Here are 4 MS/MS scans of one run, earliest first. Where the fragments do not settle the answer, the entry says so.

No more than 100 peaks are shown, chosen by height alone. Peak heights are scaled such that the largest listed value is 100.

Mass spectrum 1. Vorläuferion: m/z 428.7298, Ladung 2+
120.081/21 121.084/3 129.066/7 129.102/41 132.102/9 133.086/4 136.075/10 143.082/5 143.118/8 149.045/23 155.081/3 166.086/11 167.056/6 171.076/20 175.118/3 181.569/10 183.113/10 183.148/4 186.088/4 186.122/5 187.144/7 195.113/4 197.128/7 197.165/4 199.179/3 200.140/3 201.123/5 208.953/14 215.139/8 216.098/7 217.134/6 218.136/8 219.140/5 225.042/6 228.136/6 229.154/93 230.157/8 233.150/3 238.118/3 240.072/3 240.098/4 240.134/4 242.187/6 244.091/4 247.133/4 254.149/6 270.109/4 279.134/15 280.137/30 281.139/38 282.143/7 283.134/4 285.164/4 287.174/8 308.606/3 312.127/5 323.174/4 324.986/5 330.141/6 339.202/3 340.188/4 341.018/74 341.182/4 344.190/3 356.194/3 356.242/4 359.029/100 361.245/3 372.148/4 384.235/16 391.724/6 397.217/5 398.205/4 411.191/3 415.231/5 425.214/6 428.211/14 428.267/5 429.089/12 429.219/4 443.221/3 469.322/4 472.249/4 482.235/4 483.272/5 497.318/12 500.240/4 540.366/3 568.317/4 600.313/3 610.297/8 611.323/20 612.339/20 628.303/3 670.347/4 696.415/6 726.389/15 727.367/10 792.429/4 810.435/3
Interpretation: GASGGIGQPL (prob. 99%)
Assigned peaks: b2 129.066 | y1 132.102 | b3 216.098 | y2 229.154 | y2 iso1 230.157 | b5-H2O 312.127 | b5 330.141 | y3-H2O 339.202 | y3-NH3 340.188 | a6 415.231 | b6-H2O 425.214 | b6 443.221 | b7-H2O 482.235 | a8 600.313 | b8-H2O 610.297 | b8 628.303

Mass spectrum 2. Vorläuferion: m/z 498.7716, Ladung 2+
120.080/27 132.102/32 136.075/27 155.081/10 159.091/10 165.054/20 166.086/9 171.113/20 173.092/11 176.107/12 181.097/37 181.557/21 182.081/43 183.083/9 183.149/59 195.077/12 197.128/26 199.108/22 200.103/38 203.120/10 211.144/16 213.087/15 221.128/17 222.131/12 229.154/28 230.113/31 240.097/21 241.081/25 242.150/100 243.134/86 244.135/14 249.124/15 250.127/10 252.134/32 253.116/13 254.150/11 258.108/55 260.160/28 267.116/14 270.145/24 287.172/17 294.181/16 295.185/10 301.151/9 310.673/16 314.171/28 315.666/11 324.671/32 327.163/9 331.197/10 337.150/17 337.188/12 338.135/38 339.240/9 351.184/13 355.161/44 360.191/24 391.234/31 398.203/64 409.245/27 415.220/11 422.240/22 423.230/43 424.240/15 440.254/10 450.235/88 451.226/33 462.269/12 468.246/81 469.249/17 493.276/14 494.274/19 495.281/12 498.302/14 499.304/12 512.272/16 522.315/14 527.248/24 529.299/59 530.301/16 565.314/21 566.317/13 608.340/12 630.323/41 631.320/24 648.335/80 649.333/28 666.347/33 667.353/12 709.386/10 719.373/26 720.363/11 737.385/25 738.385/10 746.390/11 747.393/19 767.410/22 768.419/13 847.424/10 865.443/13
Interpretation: QEPIPTAQL (prob. 95%)
Assigned peaks: y1 132.102 | a2 230.113 | b2-H2O 240.097 | b2-NH3 241.081 | y2-H2O 242.150 | y2-NH3 243.134 | y2-NH3 iso1 244.135 | internal PTA-H2O 252.134 | b2 258.108 | y2 260.160 | internal PTA 270.145 | internal TAQ 301.151 | y3-NH3 314.171 | a3 327.163 | y3 331.197 | b3-H2O 337.150 | b3-NH3 338.135 | b3 355.161 | internal PTAQ 398.203 | internal PIPT 409.245 | y4-NH3 415.220 | a4 440.254 | b4-H2O 450.235 | b4 468.246 | b4 iso1 469.249 | y5-NH3 512.272 | y5 529.299 | y5 iso1 530.301 | internal PIPTAQ 608.340 | b6-H2O 648.335 | b6-H2O iso1 649.333 | b6 666.347 | b6 iso1 667.353 | a7 709.386 | b7-H2O 719.373 | b7-NH3 720.363 | b7 737.385 | b7 iso1 738.385 | b8-H2O 847.424 | b8 865.443

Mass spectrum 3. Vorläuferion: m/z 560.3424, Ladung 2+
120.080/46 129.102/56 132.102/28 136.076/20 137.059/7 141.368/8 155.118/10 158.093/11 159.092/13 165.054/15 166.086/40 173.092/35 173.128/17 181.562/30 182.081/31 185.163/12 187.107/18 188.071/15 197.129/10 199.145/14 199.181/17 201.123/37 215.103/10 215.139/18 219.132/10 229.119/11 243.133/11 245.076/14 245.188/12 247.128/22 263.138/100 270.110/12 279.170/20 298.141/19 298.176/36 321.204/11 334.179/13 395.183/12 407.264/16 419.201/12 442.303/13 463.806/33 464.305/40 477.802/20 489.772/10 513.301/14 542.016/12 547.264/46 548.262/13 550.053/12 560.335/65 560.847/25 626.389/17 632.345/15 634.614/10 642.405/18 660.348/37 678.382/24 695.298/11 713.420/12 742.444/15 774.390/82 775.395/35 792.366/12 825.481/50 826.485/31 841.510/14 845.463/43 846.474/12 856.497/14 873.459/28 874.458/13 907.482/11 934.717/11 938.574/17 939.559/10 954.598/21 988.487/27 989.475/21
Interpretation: KSLLGKDVLF (prob. 55%)
Assigned peaks: imm. F 120.080 | y1 166.086 | y2 279.170 | b4 442.303 | b9^2 477.802 | y6 678.382 | b7 742.444 | b8 841.510 | b9 954.598

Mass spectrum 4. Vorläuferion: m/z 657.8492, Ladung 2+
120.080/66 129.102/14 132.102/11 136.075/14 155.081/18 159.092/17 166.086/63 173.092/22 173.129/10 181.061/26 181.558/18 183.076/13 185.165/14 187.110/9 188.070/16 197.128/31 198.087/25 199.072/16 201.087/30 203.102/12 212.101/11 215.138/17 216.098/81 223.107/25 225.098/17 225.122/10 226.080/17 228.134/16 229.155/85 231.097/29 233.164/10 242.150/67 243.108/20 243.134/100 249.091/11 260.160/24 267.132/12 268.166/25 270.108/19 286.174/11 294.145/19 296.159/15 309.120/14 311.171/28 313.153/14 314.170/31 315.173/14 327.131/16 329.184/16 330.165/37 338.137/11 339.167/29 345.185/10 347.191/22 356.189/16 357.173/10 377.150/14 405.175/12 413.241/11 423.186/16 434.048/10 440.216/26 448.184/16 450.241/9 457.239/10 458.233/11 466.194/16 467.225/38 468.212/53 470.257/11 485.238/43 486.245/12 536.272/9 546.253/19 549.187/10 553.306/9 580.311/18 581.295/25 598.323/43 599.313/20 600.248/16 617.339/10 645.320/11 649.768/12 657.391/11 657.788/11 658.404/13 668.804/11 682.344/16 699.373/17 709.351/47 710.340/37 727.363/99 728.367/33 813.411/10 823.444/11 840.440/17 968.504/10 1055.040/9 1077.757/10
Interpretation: QNLEIELQSQL (prob. 99%)
Assigned peaks: y1 132.102 | b2-H2O 225.098 | b2-NH3 226.080 | y2-H2O 242.150 | b2 243.108 | y2-NH3 243.134 | y2 260.160 | y3-H2O 329.184 | y3-NH3 330.165 | b3-NH3 339.167 | y3 347.191 | b3 356.189 | y4-H2O 457.239 | y4-NH3 458.233 | b4-H2O 467.225 | b4-NH3 468.212 | b4 485.238 | b4 iso1 486.245 | b5-H2O 580.311 | b5-NH3 581.295 | b5 598.323 | y6-H2O 699.373 | b6-H2O 709.351 | b6-NH3 710.340 | b6 727.363 | b6 iso1 728.367 | b7 840.440 | b8 968.504

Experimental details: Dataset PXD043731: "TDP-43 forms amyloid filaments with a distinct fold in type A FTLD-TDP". Sample origin: Homo sapiens. The study determines cryo-EM structures of assembled TDP-43 filaments from prefrontal cortex of individuals with type A FTLD-TDP. Mass spectrometry of the sarkosyl-insoluble, pronase-treated filament fraction was used to identify post-translational modifications of assembled TDP-43. The two runs are STAGE-tip fractions of chymotryptic digests; there is no control group. Proteins were subjected to digestion with chymotrypsin. The spectra come from Orbitrap Eclipse, and fragmentation was by HCD.